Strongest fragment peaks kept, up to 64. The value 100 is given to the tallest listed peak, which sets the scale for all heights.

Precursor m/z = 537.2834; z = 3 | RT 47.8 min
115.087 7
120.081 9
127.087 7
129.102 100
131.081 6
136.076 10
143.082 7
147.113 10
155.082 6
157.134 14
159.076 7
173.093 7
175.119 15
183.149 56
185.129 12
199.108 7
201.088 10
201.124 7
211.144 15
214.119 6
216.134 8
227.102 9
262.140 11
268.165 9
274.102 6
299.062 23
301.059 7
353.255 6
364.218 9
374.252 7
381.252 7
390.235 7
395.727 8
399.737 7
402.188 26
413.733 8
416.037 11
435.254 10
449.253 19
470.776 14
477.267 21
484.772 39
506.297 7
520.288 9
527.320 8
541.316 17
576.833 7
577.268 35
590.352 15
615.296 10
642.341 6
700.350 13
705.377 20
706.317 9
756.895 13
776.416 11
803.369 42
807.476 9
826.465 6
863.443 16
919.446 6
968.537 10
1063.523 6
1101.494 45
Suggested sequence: PLGLKPSNPESWER
Estimated probability: 0.99
Alternatives: -
Chemical formula: C72H112N20O22 | Share of listed intensity explained: 35% | Organism: Ectocarpus siliculosus | Peptide ends: one end was not made by the enzyme | Order not shown by the fragments: P6-N8, S11-E13
Ions assigned: 175.12 = y1 | 183.15 = a2 | 211.14 = b2 | 268.17 = b3 | 353.26 = a4 | 381.25 = b4 | 395.73 = b8-NH3++ | 402.19 = y6++ | 577.27 = y4 | 615.30 = y10++ | 700.35 = y12++ | 706.32 = y5 | 756.90 = y13++ | 803.37 = y6 | 807.48 = b8 | 1101.49 = y9

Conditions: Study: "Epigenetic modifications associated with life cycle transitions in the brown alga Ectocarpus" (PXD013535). Derived from Ectocarpus siliculosus. The study surveys histone post-translational modifications in the brown alga Ectocarpus by mass spectrometry of gel-purified histones. It combines this census with ChIP-seq and RNA-seq of sporophyte and gametophyte generations to relate histone marks to generation-biased gene expression. The deposited runs are identification runs. Conditions of this sample: strain: Ec32; material: histones from isolated nuclei; extract: acid-extracted histones, SDS-PAGE gel band, protease digest. For digestion, trypsin was used. Instrument: Q Exactive HF-X (fragmentation by HCD).